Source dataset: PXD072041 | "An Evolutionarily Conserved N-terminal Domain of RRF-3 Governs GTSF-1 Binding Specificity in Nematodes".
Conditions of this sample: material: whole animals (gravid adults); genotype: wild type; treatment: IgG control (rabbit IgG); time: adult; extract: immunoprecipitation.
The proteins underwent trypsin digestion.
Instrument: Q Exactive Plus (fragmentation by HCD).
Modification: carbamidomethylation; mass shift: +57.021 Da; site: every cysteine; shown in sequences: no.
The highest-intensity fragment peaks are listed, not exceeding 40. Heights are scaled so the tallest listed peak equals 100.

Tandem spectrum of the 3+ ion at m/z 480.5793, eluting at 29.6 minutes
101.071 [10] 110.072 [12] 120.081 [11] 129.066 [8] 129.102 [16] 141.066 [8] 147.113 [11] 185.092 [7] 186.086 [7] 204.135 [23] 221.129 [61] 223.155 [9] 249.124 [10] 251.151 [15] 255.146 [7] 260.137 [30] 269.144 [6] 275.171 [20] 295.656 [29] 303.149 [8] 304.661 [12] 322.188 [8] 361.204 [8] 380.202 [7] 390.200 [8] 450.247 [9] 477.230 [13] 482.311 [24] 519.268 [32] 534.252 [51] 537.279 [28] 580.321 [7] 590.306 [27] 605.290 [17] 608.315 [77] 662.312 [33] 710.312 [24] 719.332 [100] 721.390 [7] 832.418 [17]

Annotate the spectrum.
101.071 -> immonium Q, 110.072 -> immonium H, 129.066 -> internal GA, 129.102 -> y1-H2O, 147.113 -> y1, 186.086 -> internal GGA, 204.135 -> y2, 223.155 -> a2, 251.151 -> b2, 260.137 -> b5-H2O++, 269.144 -> b5++, 275.171 -> y3, 295.656 -> b6-H2O++, 303.149 -> y7++, 304.661 -> b6++, 322.188 -> b3, 361.204 -> b7++, 390.200 -> y4, 450.247 -> b4, 477.230 -> y5, 519.268 -> b5-H2O, 534.252 -> y6, 537.279 -> b5, 580.321 -> a6, 590.306 -> b6-H2O, 605.290 -> y7, 608.315 -> b6, 662.312 -> y8, 719.332 -> y9, 832.418 -> y10

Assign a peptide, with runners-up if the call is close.
HIAQSALGGAGSDAGK (99%)

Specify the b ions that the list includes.
b2, b3, b4, b5, b6 and b7.

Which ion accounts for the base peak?
The ion observed at m/z 719.332 is y9. It represents the last 9 residues (GGAGSDAGK), charge 1+.

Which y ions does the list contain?
y1, y2, y3, y4, y5, y6, y7, y8, y9 and y10.